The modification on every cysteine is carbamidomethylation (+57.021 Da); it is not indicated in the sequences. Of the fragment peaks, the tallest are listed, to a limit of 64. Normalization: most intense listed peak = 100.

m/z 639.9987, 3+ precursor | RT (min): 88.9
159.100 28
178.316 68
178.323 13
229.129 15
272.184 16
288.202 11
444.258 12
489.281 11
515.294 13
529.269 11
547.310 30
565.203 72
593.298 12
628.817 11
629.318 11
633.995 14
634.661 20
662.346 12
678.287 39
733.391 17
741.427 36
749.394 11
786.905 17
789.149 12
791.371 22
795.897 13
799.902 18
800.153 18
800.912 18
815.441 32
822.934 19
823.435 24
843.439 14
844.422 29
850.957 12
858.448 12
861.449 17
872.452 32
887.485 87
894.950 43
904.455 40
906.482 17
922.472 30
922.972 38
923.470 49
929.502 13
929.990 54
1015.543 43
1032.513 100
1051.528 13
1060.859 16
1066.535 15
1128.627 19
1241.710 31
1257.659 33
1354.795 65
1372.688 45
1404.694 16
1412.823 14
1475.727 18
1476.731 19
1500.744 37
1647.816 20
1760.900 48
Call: TGDGCGLLIQKPDQFLR (very strong)
Modified residues: only the fixed ones
Molecular formula: C83H136N24O26S
Precursor mass error: -1.9 ppm
Matched intensity: 47%
Backbone bonds with an ion: 10 of 16
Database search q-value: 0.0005
Order not shown by the fragments: T1-G6, K11-P12
Explained peaks: 288.202 (y2), 159.100 (z1), 272.184 (z2), 547.310 (z4), 887.485 (z7), 1015.543 (z8), 1128.627 (z9), 1241.710 (z10), 1354.795 (z11), 565.203 (c6), 678.287 (c7), 791.371 (c8), 904.455 (c9), 1032.513 (c10), 1257.659 (c12), 1372.688 (c13), 1500.744 (c14), 1647.816 (c15), 1760.900 (c16), 1412.823 (z12+H), 633.995 (precursor-H2O 3+)

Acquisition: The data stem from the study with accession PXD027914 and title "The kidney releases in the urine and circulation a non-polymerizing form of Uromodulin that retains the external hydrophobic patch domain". Sample details: organism: Homo sapiens; method: Orbitrap Fusion Lumos, trypsin digest, EThcD. The proteins underwent trypsin digestion. Fragment ions were generated by EThcD.